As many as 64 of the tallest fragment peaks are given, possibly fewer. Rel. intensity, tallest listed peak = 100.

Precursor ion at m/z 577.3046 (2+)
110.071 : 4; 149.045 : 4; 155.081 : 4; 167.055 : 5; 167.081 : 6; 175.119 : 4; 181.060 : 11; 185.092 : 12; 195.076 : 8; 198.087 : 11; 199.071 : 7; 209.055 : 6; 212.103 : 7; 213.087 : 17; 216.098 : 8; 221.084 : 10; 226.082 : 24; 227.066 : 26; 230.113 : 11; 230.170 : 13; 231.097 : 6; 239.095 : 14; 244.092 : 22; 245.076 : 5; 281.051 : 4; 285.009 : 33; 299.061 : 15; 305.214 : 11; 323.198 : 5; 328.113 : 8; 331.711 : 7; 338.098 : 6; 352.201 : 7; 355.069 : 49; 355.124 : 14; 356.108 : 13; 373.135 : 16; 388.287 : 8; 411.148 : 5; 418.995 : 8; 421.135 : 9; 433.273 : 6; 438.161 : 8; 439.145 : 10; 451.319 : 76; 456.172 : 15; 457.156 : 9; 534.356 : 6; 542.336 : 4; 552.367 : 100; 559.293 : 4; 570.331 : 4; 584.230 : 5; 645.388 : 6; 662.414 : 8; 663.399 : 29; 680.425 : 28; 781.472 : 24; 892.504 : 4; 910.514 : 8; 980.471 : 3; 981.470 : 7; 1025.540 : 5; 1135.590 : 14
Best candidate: QDETQTK(tmtpro)
Match probability: 99%
Could also be: none
Modified residues: a TMTpro tag on K7
Formula: C41[13C]7H81N11[15N]2O19
Protein match: Catenin alpha-1 (Ctnna1, P26231)
Position in protein: 875-881
Organism: Mus musculus
Fragment assignments: internal TQ-H2O = 212.103 | internal ET-H2O = 213.087 | a2 = 216.098 | b2-H2O = 226.082 | b2-NH3 = 227.066 | internal TQ = 230.113 | internal ET = 231.097 | b2 = 244.092 | internal DE = 245.076 | intact tag = 305.214 | b3-H2O = 355.124 | b3-NH3 = 356.108 | b3 = 373.135 | y1 = 451.319 | b4-H2O = 456.172 | b4-NH3 = 457.156 | y2-H2O = 534.356 | y2 = 552.367 | b5-H2O = 584.230 | y3-H2O = 662.414 | y3-NH3 = 663.399 | y3 = 680.425 | y4 = 781.472 | y5-H2O = 892.504 | y5 = 910.514 | y6 = 1025.540

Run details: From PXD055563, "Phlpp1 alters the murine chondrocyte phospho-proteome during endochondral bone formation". The sample comes from Mus musculus. Sample conditions: material: chondrocytes; extract: total protein (unenriched); fraction: 05. The protein sample was treated with trypsin for digestion. The instrument was Orbitrap Fusion Lumos.